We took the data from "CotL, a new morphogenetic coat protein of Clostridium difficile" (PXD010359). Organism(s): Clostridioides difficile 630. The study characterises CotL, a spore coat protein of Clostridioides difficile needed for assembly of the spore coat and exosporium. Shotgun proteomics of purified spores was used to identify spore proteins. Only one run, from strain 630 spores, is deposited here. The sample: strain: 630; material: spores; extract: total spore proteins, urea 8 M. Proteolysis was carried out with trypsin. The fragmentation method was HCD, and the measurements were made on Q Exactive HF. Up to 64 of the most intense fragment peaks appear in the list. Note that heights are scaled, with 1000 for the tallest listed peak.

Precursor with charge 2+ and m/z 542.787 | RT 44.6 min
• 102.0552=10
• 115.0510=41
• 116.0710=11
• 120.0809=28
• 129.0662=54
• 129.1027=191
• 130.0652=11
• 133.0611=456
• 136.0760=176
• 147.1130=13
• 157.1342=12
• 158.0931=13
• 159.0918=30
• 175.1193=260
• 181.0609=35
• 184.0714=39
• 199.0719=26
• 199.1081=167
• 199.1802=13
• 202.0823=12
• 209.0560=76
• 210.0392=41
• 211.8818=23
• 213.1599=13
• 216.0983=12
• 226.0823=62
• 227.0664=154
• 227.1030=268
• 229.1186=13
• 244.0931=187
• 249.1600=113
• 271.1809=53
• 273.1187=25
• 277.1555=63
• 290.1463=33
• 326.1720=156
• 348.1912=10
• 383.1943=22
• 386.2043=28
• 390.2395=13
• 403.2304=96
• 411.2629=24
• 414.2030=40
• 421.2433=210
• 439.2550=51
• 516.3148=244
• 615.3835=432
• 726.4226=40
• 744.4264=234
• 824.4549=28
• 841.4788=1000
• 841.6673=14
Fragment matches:
175.1193  y1 +R
290.1463  y2 +D
403.2304  y3 +I
516.3148  y4 +I
615.3835  y5 +V
744.4264  y6 +E
841.4788  y7 +P
421.2433  y7^2
244.0931  b2 +DQ
158.0931  y1-17
273.1187  y2-17
386.2043  y3-17
726.4226  y6-18
824.4549  y7-17
226.0823  b2-18
227.0664  b2-17
216.0983  a2
199.1081  int. PE-28
213.1599  int. VI
227.1030  int. PE
229.1186  int. EV
326.1720  int. PEV
439.2550  int. PEVI
102.0552  immonium E
Call: DQPEVIIDR (confident, 99%)
Theoretical neutral mass: 1083.5560 Da; Share of listed intensity explained: 70%; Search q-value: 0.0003; Protein: Polysaccharide deacetylase (CD630_13190, Q18BI3); Taxon: Clostridioides difficile; Precursor neutral mass: 1083.559 Da